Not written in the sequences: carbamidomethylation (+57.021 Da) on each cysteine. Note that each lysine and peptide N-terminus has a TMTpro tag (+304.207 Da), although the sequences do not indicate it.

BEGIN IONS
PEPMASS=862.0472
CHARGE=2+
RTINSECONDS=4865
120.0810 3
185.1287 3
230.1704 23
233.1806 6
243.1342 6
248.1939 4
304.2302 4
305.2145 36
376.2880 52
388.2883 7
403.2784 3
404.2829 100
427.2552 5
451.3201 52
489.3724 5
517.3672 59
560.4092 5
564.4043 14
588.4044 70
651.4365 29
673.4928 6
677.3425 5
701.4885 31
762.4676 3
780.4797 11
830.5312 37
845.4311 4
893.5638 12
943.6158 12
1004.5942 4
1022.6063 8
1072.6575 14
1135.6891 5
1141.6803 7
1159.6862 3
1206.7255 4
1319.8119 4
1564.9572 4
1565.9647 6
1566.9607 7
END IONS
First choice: VLAIELESLK
P(correct): 99%
Modifications: only the fixed ones
Elemental formula: C67[13C]14H141N13[15N]4O22
Monoisotopic mass: 1722.0788 Da
Mass error: +0.6 ppm
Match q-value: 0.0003
From protein: Shootin-1 (Shtn1, A0MZ67)
Residues: 160-169
Taxon: Rattus norvegicus
Observed mass: 1722.080 Da
Residues the ladder does not order: none
What each peak is: 451.3201 -> y1 | 564.4043 -> y2 | 651.4365 -> y3 | 780.4797 -> y4 | 893.5638 -> y5 | 1022.6063 -> y6 | 1135.6891 -> y7 | 1206.7255 -> y8 | 1319.8119 -> y9 | 404.2829 -> b1 | 517.3672 -> b2 | 588.4044 -> b3 | 701.4885 -> b4 | 830.5312 -> b5 | 943.6158 -> b6 | 1072.6575 -> b7 | 1159.6862 -> b8 | 762.4676 -> y4-H2O | 1004.5942 -> y6-H2O | 1141.6803 -> b8-H2O | 376.2880 -> a1 | 489.3724 -> a2 | 560.4092 -> a3 | 673.4928 -> a4 | 185.1287 -> int(LA) | 243.1342 -> int(IE) | 427.2552 -> int(LAIE) | 305.2145 -> whole tag

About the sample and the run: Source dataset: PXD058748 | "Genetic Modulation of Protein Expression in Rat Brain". The biological source of the sample is Rattus norvegicus. Conditions of this sample: material: whole brain. Protease for the digest: trypsin. Run on Orbitrap Fusion, fragmented with HCD.